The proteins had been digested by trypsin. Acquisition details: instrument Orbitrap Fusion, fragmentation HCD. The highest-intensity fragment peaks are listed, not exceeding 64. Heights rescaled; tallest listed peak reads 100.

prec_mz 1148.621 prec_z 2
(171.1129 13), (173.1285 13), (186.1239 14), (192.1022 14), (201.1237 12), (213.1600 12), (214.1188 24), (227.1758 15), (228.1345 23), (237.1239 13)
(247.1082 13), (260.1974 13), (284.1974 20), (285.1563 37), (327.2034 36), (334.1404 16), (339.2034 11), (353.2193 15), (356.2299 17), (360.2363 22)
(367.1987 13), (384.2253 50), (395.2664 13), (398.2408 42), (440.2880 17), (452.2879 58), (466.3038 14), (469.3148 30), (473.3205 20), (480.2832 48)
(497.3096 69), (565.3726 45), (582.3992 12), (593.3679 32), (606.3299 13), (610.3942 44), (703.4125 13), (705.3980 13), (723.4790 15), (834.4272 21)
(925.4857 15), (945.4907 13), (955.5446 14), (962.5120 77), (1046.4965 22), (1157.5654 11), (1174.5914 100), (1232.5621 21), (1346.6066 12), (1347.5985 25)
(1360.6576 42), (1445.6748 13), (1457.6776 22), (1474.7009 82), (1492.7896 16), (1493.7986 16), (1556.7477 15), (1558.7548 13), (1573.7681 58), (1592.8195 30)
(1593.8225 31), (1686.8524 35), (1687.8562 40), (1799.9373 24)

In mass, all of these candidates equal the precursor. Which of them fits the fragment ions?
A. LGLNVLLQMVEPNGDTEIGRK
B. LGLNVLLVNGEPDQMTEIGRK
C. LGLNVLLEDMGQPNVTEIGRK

Candidate B: LGLNVLLVNGEPDQMTEIGRK. The counts of b and y ions that match are 13 for A, 17 for B and 13 for C.

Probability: 99%
Assigned peaks:
1174.5914  y10+
1474.7009  y13+
962.5120  y8+
497.3096  b5+
1573.7681  y14+
384.2253  int(GLNV)
480.2832  b5-NH3+
610.3942  b6+
1360.6576  y12+
398.2408  b4+
1687.8562  y15+ 13C
285.1563  int(GLN)
327.2034  int(LNV)
1686.8524  y15+
593.3679  b6-NH3+
1593.8225  b15+
469.3148  a5+
1799.9373  y16+
214.1188  int(NV)
228.1345  int(LN)
360.2363  y3+
1457.6776  y13-NH3+
473.3205  y4+
284.1974  b3+
440.2880  int(LNVL)
1556.7477  y14-NH3+
723.4790  b7+
227.1758  int(LL)
186.1239  int(NV-CO)
945.4907  y8-NH3+
703.4125  y6+
171.1129  b2+
213.1600  int(VL)
582.3992  a6+
1157.5654  y10-NH3+